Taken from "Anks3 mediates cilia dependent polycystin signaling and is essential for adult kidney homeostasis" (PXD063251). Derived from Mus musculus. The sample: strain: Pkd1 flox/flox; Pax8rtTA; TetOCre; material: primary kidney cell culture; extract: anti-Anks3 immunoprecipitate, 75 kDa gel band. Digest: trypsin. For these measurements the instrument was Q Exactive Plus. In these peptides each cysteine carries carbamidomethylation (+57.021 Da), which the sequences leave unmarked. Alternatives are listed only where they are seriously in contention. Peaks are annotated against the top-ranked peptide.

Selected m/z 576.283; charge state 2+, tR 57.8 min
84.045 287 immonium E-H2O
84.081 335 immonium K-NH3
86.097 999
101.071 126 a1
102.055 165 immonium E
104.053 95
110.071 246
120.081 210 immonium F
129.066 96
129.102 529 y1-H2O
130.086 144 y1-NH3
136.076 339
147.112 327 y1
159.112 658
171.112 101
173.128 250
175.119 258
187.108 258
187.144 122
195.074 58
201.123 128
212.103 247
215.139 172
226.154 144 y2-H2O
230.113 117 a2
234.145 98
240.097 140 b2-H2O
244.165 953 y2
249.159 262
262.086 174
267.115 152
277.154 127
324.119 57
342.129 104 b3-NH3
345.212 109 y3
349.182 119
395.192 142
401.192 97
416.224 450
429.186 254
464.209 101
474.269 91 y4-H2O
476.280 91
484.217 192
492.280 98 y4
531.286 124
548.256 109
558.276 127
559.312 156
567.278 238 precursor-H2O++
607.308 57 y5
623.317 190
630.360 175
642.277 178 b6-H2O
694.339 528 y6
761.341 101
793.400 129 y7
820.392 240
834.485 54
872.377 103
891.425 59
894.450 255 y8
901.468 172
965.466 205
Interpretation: QETVSDFTPK
Assignment confidence: 99%
Theoretical neutral mass: 1150.5506 Da; Matched intensity: 39%; Protein: Pre-mRNA-processing factor 40 homolog A (Prpf40a, Q9R1C7); Location: 362-371; Taxon: Mus musculus; Neutral mass: 1150.551 Da; Order not shown by the fragments: Q1-E2
Probably mixed in: M[+15.9949]NAGWLDSSR/2 at m/z 576.76, with 175.119 [y1], 262.086 [b2], 349.182 [y3], 464.209 [y4], 820.392 [y7], 891.425 [y8]